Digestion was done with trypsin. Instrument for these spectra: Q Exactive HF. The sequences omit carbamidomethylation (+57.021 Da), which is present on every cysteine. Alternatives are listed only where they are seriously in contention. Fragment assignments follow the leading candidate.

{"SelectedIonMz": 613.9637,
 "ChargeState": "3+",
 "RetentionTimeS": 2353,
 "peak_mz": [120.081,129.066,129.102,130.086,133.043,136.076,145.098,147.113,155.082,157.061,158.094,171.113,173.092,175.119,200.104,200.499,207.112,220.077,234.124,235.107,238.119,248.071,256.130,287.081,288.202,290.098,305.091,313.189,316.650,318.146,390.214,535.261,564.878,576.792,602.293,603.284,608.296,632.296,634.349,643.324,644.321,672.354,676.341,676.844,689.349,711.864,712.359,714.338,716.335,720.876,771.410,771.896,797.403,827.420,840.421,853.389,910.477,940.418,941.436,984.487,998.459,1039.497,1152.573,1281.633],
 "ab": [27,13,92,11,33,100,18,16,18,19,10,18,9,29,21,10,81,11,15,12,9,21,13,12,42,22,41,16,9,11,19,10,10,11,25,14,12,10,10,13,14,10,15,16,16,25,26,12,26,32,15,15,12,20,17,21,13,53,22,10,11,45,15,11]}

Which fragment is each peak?
133.043 a1, 158.094 y1-NH3, 175.119 y1, 220.077 a2, 248.071 b2, 287.081 b3-H2O, 305.091 b3, 313.189 internal AQI, 390.214 y3, 576.792 y10++, 602.293 y5, 608.296 prec-NH3+++, 632.296 y11-NH3++, 676.341 y12++, 676.844 y12++ iso1, 711.864 y13++, 712.359 y13++ iso1, 716.335 y6, 840.421 y16++, 853.389 y7, 940.418 y8, 1039.497 y9, 1152.573 y10

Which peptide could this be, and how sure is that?
  CSGIAAQIVSHNPDTNR | confident, 99%

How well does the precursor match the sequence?
With a calculated m/z of 613.9637, the error comes to 0.0 ppm.

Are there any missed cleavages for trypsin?
None.